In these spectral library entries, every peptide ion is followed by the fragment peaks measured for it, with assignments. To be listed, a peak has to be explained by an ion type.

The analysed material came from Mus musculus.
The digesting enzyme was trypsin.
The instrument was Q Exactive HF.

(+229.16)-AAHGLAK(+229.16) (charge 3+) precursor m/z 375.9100
110.072:1.00 immonium H,
143.118:0.09 int. GL-CO,
171.113:0.02 int. GL,
181.109:0.01 int. AH-CO,
195.088:0.02 int. HG,
209.104:0.01 int. AH,
230.171:0.31 intact tag,
255.156:0.41 b3 2+,
273.213:0.10 a1,
274.660:0.01 b4-H2O 2+,
283.666:0.13 b4 2+,
301.208:0.36 b1,
344.250:0.19 a2,
359.250:0.03 y1-NH3,
372.245:0.80 b2,
447.313:0.38 y2,
481.310:0.04 a3,
509.304:0.05 b3,
560.398:0.07 y3,
566.326:0.10 b4,
617.419:0.10 y4,
679.407:0.01 b5
How sure: almost certain, 99%

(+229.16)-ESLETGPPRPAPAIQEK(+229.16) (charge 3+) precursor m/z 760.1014
101.072:0.04 immonium Q,
102.056:0.04 immonium E,
112.088:0.06 immonium R-NH3,
141.103:0.05 int. PA-CO,
155.082:0.04 int. GP,
169.097:0.11 int. PA,
230.171:1.00 intact tag,
331.218:0.15 a1,
337.188:0.05 int. PAPA,
359.213:0.23 b1,
376.276:0.38 y1,
418.251:0.06 a2,
446.245:0.20 b2,
457.780:0.04 y6 2+,
505.320:0.14 y2,
531.335:0.08 a3,
559.331:0.15 b3,
598.828:0.05 b9 2+,
616.353:0.04 y3-NH3,
633.378:0.16 y3,
660.381:0.07 a4,
688.373:0.24 b4,
708.417:0.03 y11-NH3 2+,
716.928:0.03 y11 2+,
717.432:0.04 y11 2+ iso1,
745.436:0.04 y12 2+,
746.468:0.06 y4,
789.421:0.12 b5,
795.964:0.08 y13 2+,
817.503:0.04 y5,
828.433:0.07 b6-H2O,
846.442:0.26 b6,
887.494:0.04 b15 2+,
914.554:0.18 y6,
960.541:0.06 y16 2+,
985.590:0.04 y7,
1082.642:0.13 y8,
1179.620:0.04 b9-NH3
How sure: almost certain, 99%

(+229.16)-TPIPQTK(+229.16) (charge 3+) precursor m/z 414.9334
101.071:0.03 immonium Q,
198.124:0.06 int. PQ-CO,
226.119:0.10 int. PQ,
230.171:0.51 intact tag,
294.190:0.05 y3-H2O 2+,
303.223:0.16 a1,
331.218:1.00 b1,
343.209:0.01 y4-NH3 2+,
376.276:0.32 y1,
428.271:0.06 b2,
459.314:0.02 y2-H2O,
477.324:0.44 y2,
513.361:0.25 a3,
541.356:0.32 b3,
587.373:0.07 y3-H2O,
588.356:0.22 y3-NH3,
605.384:0.14 y3,
702.437:0.10 y4
How sure: almost certain, 99%

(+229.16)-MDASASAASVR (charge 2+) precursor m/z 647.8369
112.087:0.06 immonium R-NH3,
115.087:0.06 int. AA-CO,
143.082:0.04 int. AA,
158.093:0.19 y1-NH3,
159.113:0.11 int. SV-CO,
175.119:0.68 y1,
187.108:0.07 int. SV,
212.104:0.03 int. ASA-H2O,
230.113:0.05 int. ASA,
230.171:1.00 intact tag,
257.161:0.13 y2-NH3,
274.188:0.07 y2,
333.216:0.14 a1,
344.193:0.07 y3-NH3,
361.211:0.17 b1,
432.257:0.03 y4,
476.239:0.45 b2,
547.274:0.13 b3,
590.326:0.08 y6,
606.311:0.04 a4,
616.297:0.07 b4-H2O,
634.304:0.25 b4,
638.830:0.03 precursor-H2O 2+,
705.345:0.19 b5,
748.394:0.12 y8,
774.367:0.21 b6-H2O,
792.378:0.33 b6,
801.423:0.08 y9-H2O,
819.433:0.55 y9,
845.402:0.11 b7-H2O,
863.414:0.24 b7,
934.457:0.39 b8,
1003.470:0.10 b9-H2O,
1021.485:0.09 b9
How sure: almost certain, 99%

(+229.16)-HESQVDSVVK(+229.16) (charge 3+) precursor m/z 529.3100
101.072:0.28 immonium Q,
102.056:0.12 immonium E,
110.072:0.32 immonium H,
184.118:0.09 b1 2+,
203.067:0.04 int. DS,
216.098:0.07 int. SQ,
230.171:0.77 intact tag,
248.640:0.19 b2 2+,
283.151:0.21 b3-H2O 2+,
292.154:0.18 b3 2+,
339.235:0.13 a1,
347.180:0.36 b4-H2O 2+,
356.185:0.24 b4 2+,
367.230:0.50 b1,
376.276:0.79 y1,
463.234:0.08 b6 2+,
468.279:0.09 a2,
475.345:1.00 y2,
496.272:0.39 b2,
555.311:0.04 a3,
565.295:0.26 b3-H2O,
574.414:0.17 y3,
583.305:0.34 b3,
661.446:0.22 y4,
683.370:0.12 a4,
693.349:0.08 b4-H2O,
711.364:0.45 b4,
776.474:0.16 y5,
810.429:0.04 b5,
925.460:0.08 b6,
994.480:0.06 b7-H2O
How sure: highly likely, 90%

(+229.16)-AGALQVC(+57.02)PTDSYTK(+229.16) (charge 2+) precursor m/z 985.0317
101.072:0.03 immonium Q,
133.043:0.04 immonium C(cam),
136.076:0.06 immonium Y,
199.108:0.03 int. PT,
228.135:0.02 int. QV,
230.171:1.00 intact tag,
242.150:0.06 int. LQ,
273.213:0.13 a1,
301.208:0.17 b1,
314.135:0.05 int. PTD,
330.234:0.03 a2,
358.229:0.25 b2,
376.276:0.35 y1,
401.168:0.03 int. PTDS,
401.272:0.27 a3,
429.267:0.63 b3,
474.168:0.03 int. C(+57.02)PTD,
477.324:0.26 y2,
514.356:0.14 a4,
542.351:0.44 b4,
640.388:0.10 y3,
642.415:0.17 a5,
670.410:0.74 b5,
709.408:0.03 y4-H2O,
727.421:0.43 y4,
741.485:0.08 a6,
769.479:0.25 b6,
842.449:0.09 y5,
901.516:0.12 a7,
929.510:0.16 b7,
943.498:0.03 y6,
976.520:0.02 precursor-NH3 2+,
1022.535:0.04 y7-H2O,
1040.549:0.31 y7,
1182.568:0.03 y8-H2O,
1183.561:0.03 y8-NH3,
1200.581:0.14 y8,
1242.640:0.08 b10,
1299.647:0.06 y9,
1410.682:0.02 y10-NH3,
1427.704:0.02 y10
How sure: almost certain, 99%